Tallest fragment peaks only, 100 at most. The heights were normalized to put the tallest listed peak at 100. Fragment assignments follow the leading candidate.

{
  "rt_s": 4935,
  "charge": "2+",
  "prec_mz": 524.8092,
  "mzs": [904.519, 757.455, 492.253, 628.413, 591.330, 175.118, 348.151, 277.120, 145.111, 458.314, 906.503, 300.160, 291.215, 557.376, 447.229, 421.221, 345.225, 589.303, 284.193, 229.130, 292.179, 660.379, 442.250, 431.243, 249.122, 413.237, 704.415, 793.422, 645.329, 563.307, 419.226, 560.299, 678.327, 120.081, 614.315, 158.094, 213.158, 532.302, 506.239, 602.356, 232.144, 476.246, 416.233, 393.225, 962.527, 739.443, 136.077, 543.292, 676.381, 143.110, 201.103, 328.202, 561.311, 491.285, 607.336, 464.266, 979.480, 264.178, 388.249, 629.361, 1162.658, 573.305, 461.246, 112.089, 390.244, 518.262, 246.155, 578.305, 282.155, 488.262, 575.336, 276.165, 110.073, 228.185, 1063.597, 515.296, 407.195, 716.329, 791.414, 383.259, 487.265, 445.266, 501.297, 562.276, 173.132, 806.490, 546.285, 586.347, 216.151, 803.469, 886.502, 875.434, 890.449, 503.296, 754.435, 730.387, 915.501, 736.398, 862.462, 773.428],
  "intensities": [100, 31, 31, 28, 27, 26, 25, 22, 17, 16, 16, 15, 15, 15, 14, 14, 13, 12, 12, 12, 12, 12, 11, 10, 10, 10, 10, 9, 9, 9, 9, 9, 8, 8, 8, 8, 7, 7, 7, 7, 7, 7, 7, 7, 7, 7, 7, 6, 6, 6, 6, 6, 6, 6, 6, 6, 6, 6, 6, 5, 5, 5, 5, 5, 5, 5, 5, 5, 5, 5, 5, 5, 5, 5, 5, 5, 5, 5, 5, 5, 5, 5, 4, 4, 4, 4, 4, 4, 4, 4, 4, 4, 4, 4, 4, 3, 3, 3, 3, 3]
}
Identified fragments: [(757.46, "y7"), (492.25, "b3"), (628.41, "y6"), (591.33, "b4"), (175.12, "y1"), (145.11, "whole tag"), (458.31, "y4"), (557.38, "y5"), (421.22, "b2"), (345.23, "y3"), (229.13, "y2-NH3"), (292.18, "b1"), (413.24, "int(EAVL)"), (704.42, "b5"), (120.08, "F immonium"), (158.09, "y1-NH3"), (393.23, "a2"), (739.44, "y7-H2O"), (328.20, "y3-NH3"), (464.27, "a3"), (264.18, "a1"), (573.31, "b4-H2O"), (246.16, "y2"), (803.47, "b6")]
Peptide: (+144.10)-FEAVLVAR
Match confidence: secure, 99%
Mods: an iTRAQ 4-plex tag on the N-terminus
Precursor error: -15.3 ppm
Bonds covered: 7 of 7
Protein's organism: Acidithiobacillus ferrooxidans
Order not fixed by the main ion series: none

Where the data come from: Sample from Acidithiobacillus ferrooxidans ATCC 53993. The peptides come from proteins digested with trypsin. Note that the instrument was TripleTOF 5600.